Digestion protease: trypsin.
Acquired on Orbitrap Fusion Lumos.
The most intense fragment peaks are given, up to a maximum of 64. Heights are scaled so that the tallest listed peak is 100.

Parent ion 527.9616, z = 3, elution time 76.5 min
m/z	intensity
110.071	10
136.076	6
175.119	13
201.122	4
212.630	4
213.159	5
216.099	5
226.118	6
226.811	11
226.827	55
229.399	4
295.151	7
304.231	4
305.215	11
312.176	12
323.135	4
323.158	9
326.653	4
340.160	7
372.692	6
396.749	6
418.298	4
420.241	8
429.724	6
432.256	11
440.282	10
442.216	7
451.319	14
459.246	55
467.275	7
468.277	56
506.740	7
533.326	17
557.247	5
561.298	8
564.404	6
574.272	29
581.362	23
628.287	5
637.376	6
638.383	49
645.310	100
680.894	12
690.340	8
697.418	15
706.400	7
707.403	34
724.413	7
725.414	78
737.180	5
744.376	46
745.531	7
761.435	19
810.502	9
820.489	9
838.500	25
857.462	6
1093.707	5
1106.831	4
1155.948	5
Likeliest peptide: (+304.21)-YIGSLVADFHR (confidence 0.99)
Modifications: a TMTpro tag on the N-terminus
Elemental formula: C67[13C]7H113N17[15N]2O19
Calculated mass: 1580.8636 Da
Error: -0.4 ppm
Intensity explained: 70%
Cleavages seen: 10 of 10
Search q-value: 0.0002
Peak annotations:
y1 175.119
y2 312.176
y3 459.246
y4 574.272
y5 645.310
y5++ 323.158
y6 744.376
y6++ 372.692
y7 857.462
b1 468.277
b2 581.362
b3 638.383
b4 725.414
b5 838.500
y2-NH3 295.151
y3-NH3 442.216
y4-NH3 557.247
y5-NH3 628.287
b4-H2O 707.403
b5-H2O 820.489
a1 440.282
a4 697.418
a5 810.502
int SL 201.122
int LV 213.159
immonium H 110.071
immonium Y 136.076
cleaved tag 305.215